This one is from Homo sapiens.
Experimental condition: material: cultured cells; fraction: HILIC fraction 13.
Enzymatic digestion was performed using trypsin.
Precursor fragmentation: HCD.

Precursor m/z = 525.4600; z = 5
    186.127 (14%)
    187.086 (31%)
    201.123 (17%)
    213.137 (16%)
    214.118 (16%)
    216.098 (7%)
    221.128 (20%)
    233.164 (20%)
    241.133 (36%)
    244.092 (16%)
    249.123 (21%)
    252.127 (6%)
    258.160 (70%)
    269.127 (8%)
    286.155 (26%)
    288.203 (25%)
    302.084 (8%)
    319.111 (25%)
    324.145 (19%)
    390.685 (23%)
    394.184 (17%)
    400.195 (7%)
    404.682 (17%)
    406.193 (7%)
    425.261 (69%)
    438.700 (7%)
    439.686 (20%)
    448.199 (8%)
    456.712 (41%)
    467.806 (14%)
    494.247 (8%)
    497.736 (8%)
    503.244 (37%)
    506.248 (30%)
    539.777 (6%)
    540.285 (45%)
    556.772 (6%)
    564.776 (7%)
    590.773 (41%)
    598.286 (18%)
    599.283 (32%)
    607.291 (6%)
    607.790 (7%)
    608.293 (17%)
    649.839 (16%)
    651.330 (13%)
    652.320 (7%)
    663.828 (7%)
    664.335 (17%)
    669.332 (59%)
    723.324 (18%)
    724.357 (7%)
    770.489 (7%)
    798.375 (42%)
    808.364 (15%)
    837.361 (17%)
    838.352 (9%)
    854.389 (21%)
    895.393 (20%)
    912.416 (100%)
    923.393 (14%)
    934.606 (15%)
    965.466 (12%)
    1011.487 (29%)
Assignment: GIWHNDN(+0.98)KTFLVWVNEEDHLR (0.75); else GIWHNDNKTFLVWVNEEDHLR isolated at M+1 (0.25)
Taxon: Homo sapiens
Neutral mass: 2622.264 Da
Matched peaks for the leading candidate:
  912.416 y7
  258.160 int. VW-CO
  425.261 y3
  669.332 y5
  540.285 y4
  798.375 y6
  590.773 y9-NH3^2
  456.712 y7^2
  599.283 y9^2
  506.248 y8^2
  1011.487 y8
  286.155 int. VW
  288.203 y2
  390.685 y6-H2O^2
  249.123 int. TF
  221.128 int. TF-CO
  895.393 y7-NH3
  324.145 int. WH
  723.324 b6
  608.293 b5
  664.335 b11^2
  213.137 y3^2
  244.092 int. NE
  214.118 int. VN
  651.330 y5-H2O
  838.352 b7
  497.736 y8-NH3^2
  494.247 b4
  448.199 y7-NH3^2
  607.790 b10^2
  216.098 int. NE-CO
  652.320 b16^3